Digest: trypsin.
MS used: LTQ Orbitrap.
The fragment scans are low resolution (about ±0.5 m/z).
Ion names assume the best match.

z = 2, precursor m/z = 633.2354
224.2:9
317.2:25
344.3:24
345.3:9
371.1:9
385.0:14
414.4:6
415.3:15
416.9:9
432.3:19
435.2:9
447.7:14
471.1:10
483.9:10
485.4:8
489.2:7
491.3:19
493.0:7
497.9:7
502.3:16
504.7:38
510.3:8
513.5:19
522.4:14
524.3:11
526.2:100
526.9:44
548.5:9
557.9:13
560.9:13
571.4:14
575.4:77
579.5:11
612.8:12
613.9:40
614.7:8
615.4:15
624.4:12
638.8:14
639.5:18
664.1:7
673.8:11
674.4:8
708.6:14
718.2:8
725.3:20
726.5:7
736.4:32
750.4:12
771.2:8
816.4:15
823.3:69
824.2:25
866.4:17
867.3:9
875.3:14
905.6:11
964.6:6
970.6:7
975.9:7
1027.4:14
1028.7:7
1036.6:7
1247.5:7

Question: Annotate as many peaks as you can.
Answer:
y4-H3PO4 344.3
y3 385.0
b5-H3PO4 432.3
y5-H3PO4 491.3
prec-H2O++ 624.4
y6-H2O 718.2
y7-H3PO4 725.3
y6 736.4
y7 823.3
b9-H3PO4 964.6
y8 970.6
y9 1027.4

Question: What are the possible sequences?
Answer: GT[Phospho]GFSFFGT[Phospho]GK
P(correct): 99%
Not ruled out: nothing close

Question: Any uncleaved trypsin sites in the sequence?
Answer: No missed sites.